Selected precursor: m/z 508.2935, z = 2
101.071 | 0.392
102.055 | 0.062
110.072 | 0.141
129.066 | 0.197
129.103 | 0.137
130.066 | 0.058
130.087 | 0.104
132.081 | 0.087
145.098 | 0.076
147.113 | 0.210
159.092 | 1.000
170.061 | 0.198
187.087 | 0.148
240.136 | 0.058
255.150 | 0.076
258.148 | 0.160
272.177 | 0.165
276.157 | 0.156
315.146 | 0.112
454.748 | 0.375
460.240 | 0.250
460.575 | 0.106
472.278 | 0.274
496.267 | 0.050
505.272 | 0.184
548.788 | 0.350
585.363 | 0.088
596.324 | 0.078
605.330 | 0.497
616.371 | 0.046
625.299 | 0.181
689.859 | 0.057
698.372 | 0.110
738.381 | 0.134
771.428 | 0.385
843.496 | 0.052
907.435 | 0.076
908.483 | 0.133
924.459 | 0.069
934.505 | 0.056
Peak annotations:
  147.11 y1
  616.37 y5
  843.50 y7
  129.10 y1-18
  130.09 y1-17
  258.15 y2-17
  145.10 a2
  101.07 immonium Q
Best match: TANLLDLQK
Assignment confidence: good, 90%
PTMs: none; Calculated monoisotopic mass: 1014.5710 Da; Bonds covered: 3 of 8; Measured neutral mass: 1014.572 Da
Likely co-fragmented peptide: GAWLSTHGELPVEK (3+), giving b2 129.07, y2 276.16, b3 315.15, y4 472.28, y5 585.36, y7 771.43, y8 908.48

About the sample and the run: organism=Desulfofundulus sp. TPOSR. Experimental condition: strain: TPOSR (DSM 110707); genome: GCF_011393055.1; material: cells; treatment: lactate (20 mM) as electron donor; time: mid-exponential phase. Protein digestion was performed with trypsin. Instrument used: Orbitrap Exploris 480. Fragmentation used: HCD.